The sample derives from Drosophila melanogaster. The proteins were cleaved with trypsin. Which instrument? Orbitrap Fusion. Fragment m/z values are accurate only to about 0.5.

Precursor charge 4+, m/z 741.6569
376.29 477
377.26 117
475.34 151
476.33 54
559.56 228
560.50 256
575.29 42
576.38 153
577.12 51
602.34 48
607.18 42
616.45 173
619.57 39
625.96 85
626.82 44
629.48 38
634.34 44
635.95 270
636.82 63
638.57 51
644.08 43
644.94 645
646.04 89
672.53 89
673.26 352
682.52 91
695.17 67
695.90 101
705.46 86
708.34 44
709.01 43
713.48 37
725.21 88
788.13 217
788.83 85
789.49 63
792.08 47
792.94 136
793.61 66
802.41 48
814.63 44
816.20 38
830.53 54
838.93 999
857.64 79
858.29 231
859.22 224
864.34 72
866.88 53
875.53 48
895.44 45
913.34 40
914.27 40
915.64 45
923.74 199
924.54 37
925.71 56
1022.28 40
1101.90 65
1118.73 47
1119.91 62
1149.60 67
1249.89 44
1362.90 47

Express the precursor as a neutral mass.
2962.598 Da [(m/z − 1.00728) × 4].

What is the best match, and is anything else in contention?
(+229.16)-QNFGEDEVTIIVTGLPQTSETVK(+229.16), 99%

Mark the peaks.
376.29 y1 | 377.26 y1 M+1 | 475.34 y2 | 476.33 y2 M+1 | 576.38 y3 | 602.34 b3-NH3 | 616.45 y9²⁺ | 644.94 y10²⁺ | 705.46 y4 | 788.13 b12²⁺ | 792.94 y13-NH3²⁺ or y13-H2O²⁺ | 838.93 b13²⁺ | 858.29 y14²⁺ or b14-H2O²⁺ | 875.53 y6-H2O | 923.74 b15²⁺ | 1118.73 y8

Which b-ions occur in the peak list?
b12, b13 and b15.

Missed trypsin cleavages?
No missed sites.